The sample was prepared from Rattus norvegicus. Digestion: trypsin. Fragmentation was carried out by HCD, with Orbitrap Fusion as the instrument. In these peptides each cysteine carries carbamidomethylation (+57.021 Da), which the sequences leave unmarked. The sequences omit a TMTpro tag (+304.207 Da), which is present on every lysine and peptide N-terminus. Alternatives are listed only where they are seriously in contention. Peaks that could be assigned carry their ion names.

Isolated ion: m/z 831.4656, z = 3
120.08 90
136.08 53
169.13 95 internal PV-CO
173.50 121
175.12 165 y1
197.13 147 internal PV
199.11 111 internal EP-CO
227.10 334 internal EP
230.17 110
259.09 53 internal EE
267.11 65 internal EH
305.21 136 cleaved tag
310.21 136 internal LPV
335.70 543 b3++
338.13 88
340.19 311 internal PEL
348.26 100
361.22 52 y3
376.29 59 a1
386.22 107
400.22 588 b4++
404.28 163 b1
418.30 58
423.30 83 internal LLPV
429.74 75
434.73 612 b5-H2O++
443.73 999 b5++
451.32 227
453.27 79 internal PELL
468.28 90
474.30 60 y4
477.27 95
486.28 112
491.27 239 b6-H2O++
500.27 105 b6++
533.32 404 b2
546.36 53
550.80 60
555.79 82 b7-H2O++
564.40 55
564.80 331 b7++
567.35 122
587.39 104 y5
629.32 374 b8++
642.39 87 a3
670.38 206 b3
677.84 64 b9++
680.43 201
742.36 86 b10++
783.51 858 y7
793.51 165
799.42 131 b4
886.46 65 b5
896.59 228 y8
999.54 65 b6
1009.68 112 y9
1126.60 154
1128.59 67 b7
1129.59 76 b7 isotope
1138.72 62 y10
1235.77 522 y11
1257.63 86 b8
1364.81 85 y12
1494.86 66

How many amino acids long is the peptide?
Residues: 19.

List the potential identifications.
1. VEHESLEEPELLPVILSVR, 99%